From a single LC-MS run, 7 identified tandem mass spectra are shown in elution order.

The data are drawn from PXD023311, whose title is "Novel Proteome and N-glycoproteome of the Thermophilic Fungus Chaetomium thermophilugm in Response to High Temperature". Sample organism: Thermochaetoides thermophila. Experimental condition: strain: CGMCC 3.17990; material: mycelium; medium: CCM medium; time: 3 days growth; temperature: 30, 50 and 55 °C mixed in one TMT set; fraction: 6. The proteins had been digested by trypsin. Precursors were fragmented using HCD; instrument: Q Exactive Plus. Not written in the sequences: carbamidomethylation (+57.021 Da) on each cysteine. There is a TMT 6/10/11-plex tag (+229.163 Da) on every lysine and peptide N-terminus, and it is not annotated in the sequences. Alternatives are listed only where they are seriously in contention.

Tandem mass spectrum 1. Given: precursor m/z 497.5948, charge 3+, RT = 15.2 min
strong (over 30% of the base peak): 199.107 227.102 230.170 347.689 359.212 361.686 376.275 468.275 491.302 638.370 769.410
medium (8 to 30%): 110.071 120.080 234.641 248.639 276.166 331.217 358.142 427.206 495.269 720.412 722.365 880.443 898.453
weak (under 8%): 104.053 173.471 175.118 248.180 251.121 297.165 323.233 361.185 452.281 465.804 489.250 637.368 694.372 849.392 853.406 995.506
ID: EHPEMFDK, 0.99
Calculated mass: 1489.7641 Da
Precursor error: -1.0 ppm
Intensity explained: 82%
Bonds covered: 7 of 7
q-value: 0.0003
Annotated peaks:
- y1, 376.275
- y2, 491.302
- y3, 638.370
- y4, 769.410
- y5, 898.453
- y6, 995.506
- b1, 359.212
- b2++, 248.639
- b3++, 297.165
- b4, 722.365
- b4++, 361.686
- b5, 853.406
- b5++, 427.206
- y5-H2O, 880.443
- y6-H2O++, 489.250
- a1, 331.217
- a2, 468.275
- a4, 694.372
- internal PE-CO, 199.107
- internal PE, 227.102
- internal PEM, 358.142
- imm M, 104.053
- imm H, 110.071
- imm F, 120.080
- whole tag, 230.170

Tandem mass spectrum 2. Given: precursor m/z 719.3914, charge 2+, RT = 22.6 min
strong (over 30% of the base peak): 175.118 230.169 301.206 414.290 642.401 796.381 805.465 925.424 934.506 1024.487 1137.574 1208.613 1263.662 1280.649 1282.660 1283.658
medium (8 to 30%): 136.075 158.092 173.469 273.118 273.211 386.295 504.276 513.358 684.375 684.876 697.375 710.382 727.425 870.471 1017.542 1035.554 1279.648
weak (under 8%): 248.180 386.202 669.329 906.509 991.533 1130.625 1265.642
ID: ALVEYETLDR, 0.99
Calculated mass: 1436.7714 Da
Precursor error: -2.2 ppm
Intensity explained: 65%
Bonds covered: 8 of 9
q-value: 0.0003
Annotated peaks:
- y1, 175.118
- y4, 504.276
- y6, 796.381
- y7, 925.424
- y8, 1024.487
- y9, 1137.574
- b1, 301.206
- b2, 414.290
- b3, 513.358
- b4, 642.401
- b5, 805.465
- b6, 934.506
- b7, 1035.554
- b9, 1263.662
- y1-NH3, 158.092
- y2-NH3, 273.118
- y3-NH3, 386.202
- b7-H2O, 1017.542
- b8-H2O, 1130.625
- a1, 273.211
- a2, 386.295
- a6, 906.509
- p-H2O++, 710.382
- imm Y, 136.075
- whole tag, 230.169

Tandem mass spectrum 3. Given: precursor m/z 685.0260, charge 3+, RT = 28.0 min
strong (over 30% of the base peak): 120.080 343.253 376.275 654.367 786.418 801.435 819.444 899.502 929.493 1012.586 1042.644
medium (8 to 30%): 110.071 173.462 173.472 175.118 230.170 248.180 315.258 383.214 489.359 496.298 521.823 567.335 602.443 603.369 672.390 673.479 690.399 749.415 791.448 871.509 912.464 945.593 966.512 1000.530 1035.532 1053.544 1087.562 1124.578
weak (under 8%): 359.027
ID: LPYSEFSAQFSALHAR, 0.99
Calculated mass: 2052.0632 Da
Precursor error: -3.4 ppm
Intensity explained: 63%
Bonds covered: 13 of 15
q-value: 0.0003
Annotated peaks:
- y1, 175.118
- y3, 383.214
- y4, 496.298
- y5, 567.335
- y6, 654.367
- y7, 801.435
- y8, 929.493
- y9, 1000.530
- y10, 1087.562
- b1, 343.253
- b3, 603.369
- b4, 690.399
- b5, 819.444
- b6, 966.512
- b7, 1053.544
- b8, 1124.578
- y8-NH3, 912.464
- b4-H2O, 672.390
- b7-H2O, 1035.532
- a1, 315.258
- a5, 791.448
- imm H, 110.071
- imm F, 120.080
- whole tag, 230.170
Further peaks fit a co-eluting peptide: AAVEEGILPGGGTALIK (3+, m/z 685.41): y1 376.275, y2 489.359, y3 602.443, y4 673.479, b6 786.418, b7 899.502, y8 945.593, b8 1012.586, y9 1042.644

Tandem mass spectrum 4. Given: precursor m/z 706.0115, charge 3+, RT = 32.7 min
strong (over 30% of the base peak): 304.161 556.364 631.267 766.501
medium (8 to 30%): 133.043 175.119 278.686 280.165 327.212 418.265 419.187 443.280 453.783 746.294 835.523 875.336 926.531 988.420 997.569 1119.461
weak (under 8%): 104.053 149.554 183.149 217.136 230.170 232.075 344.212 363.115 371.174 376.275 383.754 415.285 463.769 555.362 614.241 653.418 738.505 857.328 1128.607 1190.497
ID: NVLPICAMLEDPDDER, 0.99
Calculated mass: 2115.0179 Da
Precursor error: -2.5 ppm
Intensity explained: 80%
Bonds covered: 14 of 15
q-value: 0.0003
Annotated peaks:
- y1, 175.119
- y2, 304.161
- y3, 419.187
- y5, 631.267
- y6, 746.294
- y7, 875.336
- y8, 988.420
- y9, 1119.461
- y10, 1190.497
- b1, 344.212
- b2, 443.280
- b3, 556.364
- b4, 653.418
- b5, 766.501
- b6, 926.531
- b7, 997.569
- b8, 1128.607
- y5-NH3, 614.241
- y7-H2O, 857.328
- a2, 415.285
- a5, 738.505
- internal CA, 232.075
- internal CAM, 363.115
- internal PIC, 371.174
- imm M, 104.053
- imm C(cam), 133.043
- whole tag, 230.170

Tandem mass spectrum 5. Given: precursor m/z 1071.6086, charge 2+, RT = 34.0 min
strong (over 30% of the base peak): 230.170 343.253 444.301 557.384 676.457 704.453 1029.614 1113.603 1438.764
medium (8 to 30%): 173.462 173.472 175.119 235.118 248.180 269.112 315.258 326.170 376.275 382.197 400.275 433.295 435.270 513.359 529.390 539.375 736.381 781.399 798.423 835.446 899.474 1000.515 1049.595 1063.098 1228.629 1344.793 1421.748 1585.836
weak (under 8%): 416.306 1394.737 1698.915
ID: LTLFPLDITTPHELFR, 0.99
Calculated mass: 2141.2088 Da
Precursor error: -2.9 ppm
Intensity explained: 86%
Bonds covered: 11 of 15
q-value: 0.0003
Annotated peaks:
- y1, 175.119
- y3, 435.270
- y6, 798.423
- y7, 899.474
- y8, 1000.515
- y9, 1113.603
- y10, 1228.629
- y12, 1438.764
- y13, 1585.836
- y14, 1698.915
- b1, 343.253
- b2, 444.301
- b3, 557.384
- b4, 704.453
- b7, 1029.614
- b10, 1344.793
- y6-NH3, 781.399
- y12-NH3, 1421.748
- b3-H2O, 539.375
- a1, 315.258
- a2, 416.306
- a3, 529.390
- a4, 676.457
- p-NH3++, 1063.098
- internal PH, 235.118
- internal PLD, 326.170
- whole tag, 230.170

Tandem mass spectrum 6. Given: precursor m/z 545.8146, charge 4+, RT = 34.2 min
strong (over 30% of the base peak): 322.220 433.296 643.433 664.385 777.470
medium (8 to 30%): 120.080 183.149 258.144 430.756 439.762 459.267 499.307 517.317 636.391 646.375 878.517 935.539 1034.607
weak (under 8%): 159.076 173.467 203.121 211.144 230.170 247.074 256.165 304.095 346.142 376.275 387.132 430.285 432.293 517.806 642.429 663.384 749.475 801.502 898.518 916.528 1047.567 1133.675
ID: SLSFITGVVMDGTPIGK, 0.99
Calculated mass: 2179.2328 Da
Precursor error: -1.6 ppm
Intensity explained: 90%
Bonds covered: 13 of 16
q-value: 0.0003
Annotated peaks:
- y1, 376.275
- y2, 433.296
- y4, 643.433
- y4++, 322.220
- y6, 801.502
- y7, 916.528
- y8, 1047.567
- b2, 430.285
- b3, 517.317
- b4, 664.385
- b5, 777.470
- b6, 878.517
- b7, 935.539
- b8, 1034.607
- b9, 1133.675
- y7-H2O, 898.518
- b3-H2O, 499.307
- b4-H2O, 646.375
- a4, 636.391
- a5, 749.475
- internal TG, 159.076
- internal PI-CO, 183.149
- internal PI, 211.144
- internal MD, 247.074
- internal GVV, 256.165
- internal TGV, 258.144
- internal MDG, 304.095
- internal VMD, 346.142
- imm F, 120.080
- whole tag, 230.170

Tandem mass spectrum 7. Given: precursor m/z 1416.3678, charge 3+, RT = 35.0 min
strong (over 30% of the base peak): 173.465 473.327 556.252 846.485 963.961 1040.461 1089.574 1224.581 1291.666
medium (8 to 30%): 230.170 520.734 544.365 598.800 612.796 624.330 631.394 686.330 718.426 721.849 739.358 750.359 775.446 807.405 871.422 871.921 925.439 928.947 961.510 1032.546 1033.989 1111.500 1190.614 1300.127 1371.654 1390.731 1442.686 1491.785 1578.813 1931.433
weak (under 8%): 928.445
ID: EQHDWDAIFAGLENAASASQNLASTVTTGADAGSSAPK, 0.99
Calculated mass: 4246.0820 Da
Precursor error: -0.1 ppm
Intensity explained: 90%
Bonds covered: 26 of 37
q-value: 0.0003
Annotated peaks:
- y2, 473.327
- y3, 544.365
- y4, 631.394
- y5, 718.426
- y6, 775.446
- y7, 846.485
- y8, 961.510
- y9, 1032.546
- y10, 1089.574
- y11, 1190.614
- y12, 1291.666
- y13, 1390.731
- y14, 1491.785
- y15, 1578.813
- b3, 624.330
- b4, 739.358
- b5, 925.439
- b6, 1040.461
- b6++, 520.734
- b7, 1111.500
- b7++, 556.252
- b8, 1224.581
- b8++, 612.796
- b9, 1371.654
- b9++, 686.330
- b10, 1442.686
- b10++, 721.849
- b11++, 750.359
- b13++, 871.422
- b14++, 928.445
- b15++, 963.961
- b17-H2O++, 1033.989
- whole tag, 230.170
- b13++ M+1, 871.921
- b14++ M+1, 928.947